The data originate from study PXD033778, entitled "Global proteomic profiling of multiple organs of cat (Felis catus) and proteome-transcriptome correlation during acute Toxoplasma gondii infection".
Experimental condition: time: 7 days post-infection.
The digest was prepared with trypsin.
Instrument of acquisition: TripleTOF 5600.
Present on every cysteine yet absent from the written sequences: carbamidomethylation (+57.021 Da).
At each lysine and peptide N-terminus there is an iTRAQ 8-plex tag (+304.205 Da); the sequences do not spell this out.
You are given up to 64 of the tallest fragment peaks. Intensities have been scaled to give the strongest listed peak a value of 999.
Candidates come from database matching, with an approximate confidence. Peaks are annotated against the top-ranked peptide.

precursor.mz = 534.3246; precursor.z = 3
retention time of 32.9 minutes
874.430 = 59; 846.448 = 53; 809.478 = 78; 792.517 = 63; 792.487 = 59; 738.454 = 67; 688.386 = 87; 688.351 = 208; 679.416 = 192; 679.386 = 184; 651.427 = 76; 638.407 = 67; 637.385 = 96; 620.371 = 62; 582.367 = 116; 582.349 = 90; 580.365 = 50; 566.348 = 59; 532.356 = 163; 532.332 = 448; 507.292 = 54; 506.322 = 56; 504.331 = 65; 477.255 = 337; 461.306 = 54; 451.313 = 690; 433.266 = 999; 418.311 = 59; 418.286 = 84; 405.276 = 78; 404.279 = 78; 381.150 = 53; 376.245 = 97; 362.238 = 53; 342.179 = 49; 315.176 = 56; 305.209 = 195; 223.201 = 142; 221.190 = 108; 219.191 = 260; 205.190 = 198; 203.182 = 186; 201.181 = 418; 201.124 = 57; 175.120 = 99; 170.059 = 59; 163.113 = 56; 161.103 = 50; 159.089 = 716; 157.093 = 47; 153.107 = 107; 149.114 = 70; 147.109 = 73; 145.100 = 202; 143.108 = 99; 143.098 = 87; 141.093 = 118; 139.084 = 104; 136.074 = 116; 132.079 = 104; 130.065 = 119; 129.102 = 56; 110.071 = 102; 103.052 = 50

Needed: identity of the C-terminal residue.
Residue: lysine (K).

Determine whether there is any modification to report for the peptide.
Negative.

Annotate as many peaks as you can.
451.313 is y1 +K, 637.385 is y2 +W, 738.454 is y3 +T, 809.478 is y4 +A, 433.266 is b1 +Q, 532.332 is b2 +V, 679.416 is b3 +F, 792.487 is b4 +L, 620.371 is y2-17, 405.276 is a1, 159.089 is immonium W, 305.209 is intact tag

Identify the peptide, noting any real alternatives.
QVFLATWK [secure, 99%]